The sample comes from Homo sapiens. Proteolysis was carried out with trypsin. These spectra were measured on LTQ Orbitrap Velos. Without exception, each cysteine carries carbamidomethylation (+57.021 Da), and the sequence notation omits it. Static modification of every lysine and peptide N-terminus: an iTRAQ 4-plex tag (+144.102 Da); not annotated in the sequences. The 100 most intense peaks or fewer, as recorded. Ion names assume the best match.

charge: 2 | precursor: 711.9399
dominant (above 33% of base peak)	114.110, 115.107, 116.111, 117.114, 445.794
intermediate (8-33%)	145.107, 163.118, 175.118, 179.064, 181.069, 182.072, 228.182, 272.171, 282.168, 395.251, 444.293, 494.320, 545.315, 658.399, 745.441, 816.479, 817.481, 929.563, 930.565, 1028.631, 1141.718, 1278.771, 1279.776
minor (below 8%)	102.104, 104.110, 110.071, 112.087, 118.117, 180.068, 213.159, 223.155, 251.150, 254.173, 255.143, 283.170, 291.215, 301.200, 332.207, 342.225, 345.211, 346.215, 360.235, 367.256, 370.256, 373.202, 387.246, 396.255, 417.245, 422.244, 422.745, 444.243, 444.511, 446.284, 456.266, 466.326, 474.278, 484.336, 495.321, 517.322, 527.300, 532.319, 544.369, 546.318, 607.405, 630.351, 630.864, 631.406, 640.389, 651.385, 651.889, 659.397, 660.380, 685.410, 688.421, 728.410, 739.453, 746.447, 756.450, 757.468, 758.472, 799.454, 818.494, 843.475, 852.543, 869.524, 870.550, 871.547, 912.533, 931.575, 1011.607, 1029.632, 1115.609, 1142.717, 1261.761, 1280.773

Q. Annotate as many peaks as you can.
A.
175.118	y1
272.171	y2
544.369	y3
631.406	y4
688.421	y5
745.441	y6
816.479	y7
929.563	y8
1028.631	y9
1141.718	y10
282.168	b1
395.251	b2
494.320	b3
607.405	b4
255.143	y2-NH3
728.410	y6-NH3
799.454	y7-NH3
912.533	y8-NH3
1011.607	y9-NH3
254.173	a1
367.256	a2
466.326	a3
474.278	int GGSK
110.071	Imm-H
112.087	Imm-R-NH3
145.107	tag ion
114.110	tag reporter
115.107	tag reporter
116.111	tag reporter
117.114	tag reporter
118.117	tag reporter M+1
283.170	b1 M+1
396.255	b2 M+1
495.321	b3 M+1
746.447	y6 M+1
817.481	y7 M+1
818.494	y7 M+2
930.565	y8 M+1
931.575	y8 M+2
1029.632	y9 M+1
1142.717	y10 M+1

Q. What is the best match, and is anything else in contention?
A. HLVLAGGSKPR
Confidence in the match: 99%
Also possible: none close

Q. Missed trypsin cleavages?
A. No site was missed.

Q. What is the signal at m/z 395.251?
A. That's b2 at m/z 395.251, in other words the first 2 residues (HL), charge 1+.

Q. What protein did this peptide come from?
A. Transcription elongation factor SPT5 (SUPT5H, O00267), residues 642 to 652.